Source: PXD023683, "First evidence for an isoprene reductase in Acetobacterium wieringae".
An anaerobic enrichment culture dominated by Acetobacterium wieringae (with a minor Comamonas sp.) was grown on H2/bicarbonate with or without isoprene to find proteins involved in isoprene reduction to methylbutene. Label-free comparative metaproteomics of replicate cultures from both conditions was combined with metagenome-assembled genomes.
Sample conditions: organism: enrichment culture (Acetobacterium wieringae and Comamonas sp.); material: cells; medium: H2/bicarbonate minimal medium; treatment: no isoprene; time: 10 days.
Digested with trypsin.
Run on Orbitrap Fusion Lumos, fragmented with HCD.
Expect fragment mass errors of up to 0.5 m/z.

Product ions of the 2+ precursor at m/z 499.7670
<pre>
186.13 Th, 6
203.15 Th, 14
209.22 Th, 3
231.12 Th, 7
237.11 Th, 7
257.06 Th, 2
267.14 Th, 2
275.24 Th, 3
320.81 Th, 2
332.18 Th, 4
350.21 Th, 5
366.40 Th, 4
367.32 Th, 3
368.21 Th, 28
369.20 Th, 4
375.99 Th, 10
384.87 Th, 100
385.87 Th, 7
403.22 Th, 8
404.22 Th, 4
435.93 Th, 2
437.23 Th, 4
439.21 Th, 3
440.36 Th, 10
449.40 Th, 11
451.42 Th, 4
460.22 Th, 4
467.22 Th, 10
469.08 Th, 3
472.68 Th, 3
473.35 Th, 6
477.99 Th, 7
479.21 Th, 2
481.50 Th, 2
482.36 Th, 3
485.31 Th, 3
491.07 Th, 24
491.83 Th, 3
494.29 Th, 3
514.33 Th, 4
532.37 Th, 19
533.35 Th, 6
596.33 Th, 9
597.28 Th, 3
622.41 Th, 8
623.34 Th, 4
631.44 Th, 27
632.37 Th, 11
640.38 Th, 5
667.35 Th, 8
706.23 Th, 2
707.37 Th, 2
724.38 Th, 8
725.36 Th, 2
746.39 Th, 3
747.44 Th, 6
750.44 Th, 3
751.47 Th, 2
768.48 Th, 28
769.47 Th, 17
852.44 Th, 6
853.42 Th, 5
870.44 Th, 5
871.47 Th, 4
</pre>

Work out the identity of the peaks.
275.24 y2; 332.18 y3; 403.22 y4; 532.37 y5; 631.44 y6; 768.48 y7; 384.87 y7^2; 231.12 b2; 368.21 b3; 467.22 b4; 596.33 b5; 667.35 b6; 724.38 b7; 852.44 b8; 514.33 y5-H2O; 750.44 y7-H2O; 375.99 y7-H2O^2; 440.36 y8-H2O^2; 350.21 b3-H2O; 203.15 a2; 449.40 y8^2 or b4-H2O; 491.07 precursor-H2O^2; 369.20 b3 M+1; 533.35 y5 M+1; 597.28 b5 M+1; 632.37 y6 M+1; 725.36 b7 M+1; 769.47 y7 M+1

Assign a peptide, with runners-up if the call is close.
* TEHVEAGKK	firm, 99%

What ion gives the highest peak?
m/z 384.87 is due to y7^2, that is, the last 7 residues (HVEAGKK), charge 2+.